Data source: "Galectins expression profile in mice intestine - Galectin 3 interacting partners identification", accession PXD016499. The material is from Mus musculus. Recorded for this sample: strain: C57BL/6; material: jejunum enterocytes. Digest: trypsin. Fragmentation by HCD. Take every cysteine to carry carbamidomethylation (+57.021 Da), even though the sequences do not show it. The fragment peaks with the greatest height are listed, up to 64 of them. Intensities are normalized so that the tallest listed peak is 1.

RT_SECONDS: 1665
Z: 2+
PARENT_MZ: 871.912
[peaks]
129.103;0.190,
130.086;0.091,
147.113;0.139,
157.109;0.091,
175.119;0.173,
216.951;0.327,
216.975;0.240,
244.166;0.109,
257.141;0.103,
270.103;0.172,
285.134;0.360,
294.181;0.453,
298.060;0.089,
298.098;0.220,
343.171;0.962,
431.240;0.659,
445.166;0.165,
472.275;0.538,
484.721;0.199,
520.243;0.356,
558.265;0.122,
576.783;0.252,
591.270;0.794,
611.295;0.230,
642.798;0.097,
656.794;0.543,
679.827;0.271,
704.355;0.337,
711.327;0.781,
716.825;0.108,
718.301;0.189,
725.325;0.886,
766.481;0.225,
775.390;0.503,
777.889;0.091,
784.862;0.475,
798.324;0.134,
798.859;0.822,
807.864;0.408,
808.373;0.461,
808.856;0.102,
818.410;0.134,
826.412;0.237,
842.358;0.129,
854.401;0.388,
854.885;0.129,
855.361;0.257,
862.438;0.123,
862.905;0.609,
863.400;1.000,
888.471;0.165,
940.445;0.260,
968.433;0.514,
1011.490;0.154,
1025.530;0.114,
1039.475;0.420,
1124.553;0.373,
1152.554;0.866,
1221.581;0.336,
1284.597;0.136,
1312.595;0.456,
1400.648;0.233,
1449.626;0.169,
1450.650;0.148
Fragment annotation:
147.113,y1 +K
294.181,y2 +F
431.240,y3 +H
591.270,y4 +C
704.355,y5 +I
775.390,y6 +A
888.471,y7 +L
1025.530,y8 +H
1400.648,y11 +QSC
343.171,b3 +RAD
558.265,b5 +QS
718.301,b6 +C
855.361,b7 +H
968.433,b8 +L
484.721,b8^2
1039.475,b9 +A
520.243,b9^2
1152.554,b10 +I
576.783,b10^2
1312.595,b11 +C
656.794,b11^2
1449.626,b12 +H
725.325,b12^2
798.859,b13^2 +F
129.103,y1-18
130.086,y1-17
784.862,y13-18^2
716.825,b12-17^2
940.445,a8
1284.597,a11
862.905,parent-18^2
863.400,parent-17^2
257.141,internal HF-28
270.103,internal CH-28
285.134,internal HF
298.098,internal CH
445.166,internal CHF
Putative IDs:
* RADQSCHLAICHFK, probability 99%
Chemical formula: C73H115N25O21S2; Backbone bonds with an ion: 10 of 13; Measured neutral mass: 1741.809 Da